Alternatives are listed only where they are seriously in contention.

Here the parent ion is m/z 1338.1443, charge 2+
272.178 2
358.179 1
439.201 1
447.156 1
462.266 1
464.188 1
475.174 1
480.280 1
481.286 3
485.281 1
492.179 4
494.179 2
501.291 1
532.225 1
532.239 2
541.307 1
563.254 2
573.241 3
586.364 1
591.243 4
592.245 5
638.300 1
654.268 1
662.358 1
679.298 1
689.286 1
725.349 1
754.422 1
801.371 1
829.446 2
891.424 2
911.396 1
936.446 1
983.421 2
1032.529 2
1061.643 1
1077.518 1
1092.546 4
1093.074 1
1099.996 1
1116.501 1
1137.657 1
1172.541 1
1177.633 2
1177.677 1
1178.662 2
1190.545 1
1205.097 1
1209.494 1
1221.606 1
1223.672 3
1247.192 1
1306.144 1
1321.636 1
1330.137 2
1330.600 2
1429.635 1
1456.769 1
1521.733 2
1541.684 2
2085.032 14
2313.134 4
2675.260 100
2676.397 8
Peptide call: C(+71.04)STEVPLM(+15.99)C(+71.04)VNYDQLDLLFVSK
Conf.: high
Not ruled out: none close
Mods: propionamide on C1, oxidation on M8 and propionamide on C9
Monoisotopic mass: 2674.2692 Da
Error: +1.8 ppm
Explained intensity: 62%
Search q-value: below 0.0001
Organism: Homo sapiens
Labelled peaks: y4 (480.280); y10 (1177.633); y17 (2085.032); y18^2+ (1092.546); y19 (2313.134); b4 (492.179); b5 (591.243); b7 (801.371); y4-H2O (462.266); y11-NH3^2+ (662.358); b5-H2O (573.241); precursor-CH4SO^2+ (1306.144); precursor (2675.260)

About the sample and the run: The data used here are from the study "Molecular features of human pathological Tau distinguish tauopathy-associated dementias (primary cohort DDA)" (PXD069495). The sample was taken from Homo sapiens. Digest: trypsin. The experiment used timsTOF Pro as its mass spectrometer.